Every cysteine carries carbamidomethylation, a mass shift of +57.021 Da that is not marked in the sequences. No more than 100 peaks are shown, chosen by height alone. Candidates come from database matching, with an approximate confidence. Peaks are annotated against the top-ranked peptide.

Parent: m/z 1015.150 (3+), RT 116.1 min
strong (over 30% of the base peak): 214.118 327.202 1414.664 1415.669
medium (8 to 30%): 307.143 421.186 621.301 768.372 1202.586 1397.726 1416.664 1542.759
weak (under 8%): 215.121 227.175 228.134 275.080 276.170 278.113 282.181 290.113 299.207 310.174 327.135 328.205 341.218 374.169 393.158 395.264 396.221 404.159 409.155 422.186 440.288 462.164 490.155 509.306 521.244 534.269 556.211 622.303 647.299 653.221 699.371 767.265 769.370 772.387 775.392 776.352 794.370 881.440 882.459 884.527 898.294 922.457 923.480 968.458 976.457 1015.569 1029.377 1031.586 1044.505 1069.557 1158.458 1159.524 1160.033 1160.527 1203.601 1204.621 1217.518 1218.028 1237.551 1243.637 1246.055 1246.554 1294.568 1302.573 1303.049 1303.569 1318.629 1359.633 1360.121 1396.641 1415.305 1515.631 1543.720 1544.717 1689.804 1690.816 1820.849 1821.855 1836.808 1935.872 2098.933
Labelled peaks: {"307.143": "y2", "421.186": "y3", "534.269": "y4", "621.301": "y5", "768.372": "y6", "1202.586": "y10", "1414.664": "y12", "1542.759": "y13", "1159.524": "y19²⁺", "1302.573": "y22²⁺", "214.118": "b2", "327.202": "b3", "440.288": "b4", "290.113": "y2-NH3", "404.159": "y3-NH3", "1396.641": "y12-H2O", "310.174": "b3-NH3", "299.207": "a3", "227.175": "int. II", "228.134": "int. NI", "275.080": "int. NC", "276.170": "int. FK", "278.113": "int. YN", "327.135": "int. YY", "341.218": "int. NII", "393.158": "int. NMF", "409.155": "int. YNM", "647.299": "int. PDGTYL", "215.121": "b2+i", "328.205": "b3+i", "422.186": "y3+i", "622.303": "y5+i", "769.370": "y6+i", "1160.033": "y19²⁺+i", "1160.527": "y19²⁺+2i", "1415.669": "y12+i", "1416.664": "y12+2i"}
Suggested sequence: VNIINGN[+0.9840]GYYNMFKPDGTYLFSINCK
Confidence in the match: 0.40
Competing matches: VNIIN[+0.9840]GNGYYNMFKPDGTYLFSINCK - 0.40; VNIINGNGYYN[+0.9840]MFKPDGTYLFSINCK - 0.15

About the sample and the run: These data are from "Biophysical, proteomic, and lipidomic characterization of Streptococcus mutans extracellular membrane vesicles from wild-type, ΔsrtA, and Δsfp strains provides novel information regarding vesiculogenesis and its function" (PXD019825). Sample source (organism): Streptococcus mutans serotype C. Bligh and Dyer protein extraction, trypsin/Lys-C digestion, nanoLC on C18 with a 260 min gradient, Q Exactive HF Orbitrap, label-free, data-dependent acquisition. Sample conditions: material: cytoplasmic membrane; medium: Terleckyj defined medium; genotype: srtA deletion. Digested with trypsin. The peptides were measured on Q Exactive HF.